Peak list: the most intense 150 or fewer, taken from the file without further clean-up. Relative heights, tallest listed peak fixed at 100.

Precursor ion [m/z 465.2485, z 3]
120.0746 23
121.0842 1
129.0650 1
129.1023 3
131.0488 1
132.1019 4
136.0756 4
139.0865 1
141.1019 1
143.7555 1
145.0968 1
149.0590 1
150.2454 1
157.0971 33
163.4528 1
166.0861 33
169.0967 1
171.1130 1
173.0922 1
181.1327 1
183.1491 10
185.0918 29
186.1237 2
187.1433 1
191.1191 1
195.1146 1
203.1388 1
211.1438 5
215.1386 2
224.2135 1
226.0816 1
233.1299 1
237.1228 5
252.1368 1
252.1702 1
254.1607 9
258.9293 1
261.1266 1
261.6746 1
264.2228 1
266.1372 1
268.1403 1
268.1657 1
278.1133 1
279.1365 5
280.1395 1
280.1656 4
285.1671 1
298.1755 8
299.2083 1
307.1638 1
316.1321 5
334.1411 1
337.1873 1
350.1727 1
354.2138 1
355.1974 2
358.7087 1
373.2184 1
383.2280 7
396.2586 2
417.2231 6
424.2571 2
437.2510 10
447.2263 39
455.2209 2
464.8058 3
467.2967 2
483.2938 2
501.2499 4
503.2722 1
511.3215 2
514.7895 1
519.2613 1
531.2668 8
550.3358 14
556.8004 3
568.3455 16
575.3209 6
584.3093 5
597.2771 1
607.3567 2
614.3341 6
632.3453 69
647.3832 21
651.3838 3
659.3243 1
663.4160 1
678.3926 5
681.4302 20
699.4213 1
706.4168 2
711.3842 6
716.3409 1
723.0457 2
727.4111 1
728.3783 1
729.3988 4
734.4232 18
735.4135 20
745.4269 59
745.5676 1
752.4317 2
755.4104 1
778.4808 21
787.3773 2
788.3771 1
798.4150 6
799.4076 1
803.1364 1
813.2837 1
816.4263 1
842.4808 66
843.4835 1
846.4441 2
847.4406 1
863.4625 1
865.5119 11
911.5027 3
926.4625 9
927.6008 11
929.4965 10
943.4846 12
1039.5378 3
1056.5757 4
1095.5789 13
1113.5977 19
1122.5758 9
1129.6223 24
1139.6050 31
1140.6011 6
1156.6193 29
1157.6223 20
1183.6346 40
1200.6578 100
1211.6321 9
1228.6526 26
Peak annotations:
- 136.0756: immonium Y
- 166.0861: y1
- 237.1228: y2
- 254.1607: b2
- 266.1372: b4++
- 417.2231: b3
- 503.2722: a4
- 531.2668: b4
- 607.3567: y5
- 659.3243: b5
- 678.3926: y6
- 716.3409: b6
- 735.4135: y7
- 787.3773: b7
- 788.3771: b7 M+1
- 846.4441: y8-NH3
- 847.4406: y8-NH3 M+1
- 926.4625: b8-NH3
- 943.4846: b8
- 1039.5378: b9-NH3
- 1056.5757: b9
- 1122.5758: y10-H2O
- 1139.6050: b10-H2O
- 1140.6011: b10-H2O M+1
- 1200.6578: a11
- 1211.6321: b11-NH3
- 1228.6526: b11
Sequence: RPYNQGARLTAF, 0.99
Mods: none | Elemental formula: C62H96N20O17 | Matched intensity: 28% | Bonds covered: 10 of 11 | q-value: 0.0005 | Source protein: Methylthioribose-1-phosphate isomerase (MRI1, Q9BV20) | Protein positions: 203-214 | Measured neutral mass: 1392.724 Da
Likely co-fragmented peptide: SPLGKPAM[+15.9949]L/2 at m/z 465.26, with y1 132.1019, b2 185.0918, y2 279.1365, b3 298.1755, y3 350.1727, b4 355.1974, y4 447.2263, b5 483.2938, y5 575.3209, y6 632.3453, b7 651.3838, y7 745.4269, b8 798.4150, y8 842.4808

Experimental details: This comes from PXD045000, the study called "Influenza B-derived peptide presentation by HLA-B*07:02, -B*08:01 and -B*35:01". The origin of the sample is Homo sapiens. Conditions of this sample: strain: C1R.B*07:02; material: B-lymphoblastoid cells; genotype: transfected with HLA-B*07:02; treatment: uninfected; extract: HLA class I peptides immunopurified with W6/32 antibody; fraction: pool 7. The spectra come from peptides that were not subjected to protease digestion. The spectra were recorded on Q Exactive.